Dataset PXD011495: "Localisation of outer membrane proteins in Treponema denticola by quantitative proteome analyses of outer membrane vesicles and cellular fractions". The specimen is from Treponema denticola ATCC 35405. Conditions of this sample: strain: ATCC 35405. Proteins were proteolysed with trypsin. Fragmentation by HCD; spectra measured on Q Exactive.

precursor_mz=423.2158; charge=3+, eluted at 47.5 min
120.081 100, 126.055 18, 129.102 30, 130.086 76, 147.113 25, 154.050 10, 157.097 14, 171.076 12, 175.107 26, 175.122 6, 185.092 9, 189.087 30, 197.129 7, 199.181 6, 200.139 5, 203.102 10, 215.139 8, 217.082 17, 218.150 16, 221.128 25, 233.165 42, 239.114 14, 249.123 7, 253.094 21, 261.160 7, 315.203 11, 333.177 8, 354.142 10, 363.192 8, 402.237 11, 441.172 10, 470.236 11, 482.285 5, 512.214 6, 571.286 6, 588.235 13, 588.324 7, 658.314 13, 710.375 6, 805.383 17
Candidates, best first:
1. TTFIFSTHDAK: confident, 99%
Formula: C58H86N14O18
Monoisotopic mass: 1266.6245 Da
Precursor error: +0.9 ppm
Intensity explained: 78%
Organism: Treponema denticola
Measured neutral mass: 1266.626 Da
Identified fragments:
120.081 → F immonium
129.102 → y1-H2O
130.086 → y1-NH3
147.113 → y1
171.076 → int. ST-H2O
175.107 → a2
185.092 → b2-H2O
189.087 → int. ST
200.139 → y2-H2O
203.102 → b2
218.150 → y2
221.128 → int. TF-CO
233.165 → int. FI-CO
239.114 → int. TH
249.123 → int. TF
253.094 → int. HD
261.160 → int. FI
333.177 → y3
354.142 → int. THD
441.172 → int. STHD
470.236 → y4
571.286 → y5
658.314 → y6
805.383 → y7